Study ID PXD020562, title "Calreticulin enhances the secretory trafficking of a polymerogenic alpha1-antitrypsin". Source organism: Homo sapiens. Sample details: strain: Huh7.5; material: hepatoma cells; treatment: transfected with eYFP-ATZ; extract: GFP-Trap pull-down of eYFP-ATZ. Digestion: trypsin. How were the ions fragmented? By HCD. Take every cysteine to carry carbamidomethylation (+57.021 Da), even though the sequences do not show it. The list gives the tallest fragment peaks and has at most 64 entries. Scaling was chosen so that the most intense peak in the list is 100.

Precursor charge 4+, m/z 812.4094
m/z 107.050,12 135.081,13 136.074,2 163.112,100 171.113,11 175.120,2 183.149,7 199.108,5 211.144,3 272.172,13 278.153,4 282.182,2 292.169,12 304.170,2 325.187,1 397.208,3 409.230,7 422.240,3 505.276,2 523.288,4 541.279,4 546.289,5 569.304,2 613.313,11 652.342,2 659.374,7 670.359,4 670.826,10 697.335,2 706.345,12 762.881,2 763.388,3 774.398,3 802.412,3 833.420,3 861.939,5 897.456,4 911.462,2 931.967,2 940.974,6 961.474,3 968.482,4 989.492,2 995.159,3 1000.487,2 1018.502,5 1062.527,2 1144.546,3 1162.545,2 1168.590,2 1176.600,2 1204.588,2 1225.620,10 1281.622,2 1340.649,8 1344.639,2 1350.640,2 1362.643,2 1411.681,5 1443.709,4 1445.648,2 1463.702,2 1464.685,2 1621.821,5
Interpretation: NNKEPIIEDILNLESSPTASGSSVSPGLYSK [weak]
Measured neutral mass: 3245.608 Da
Peak annotations: {"397.208": "y3", "199.108": "y3²⁺", "541.279": "y11²⁺", "1168.590": "y12", "1340.649": "y14", "670.826": "y14²⁺", "762.881": "y16²⁺", "861.939": "b15²⁺", "136.074": "immonium Y", "763.388": "y16²⁺ iso1"}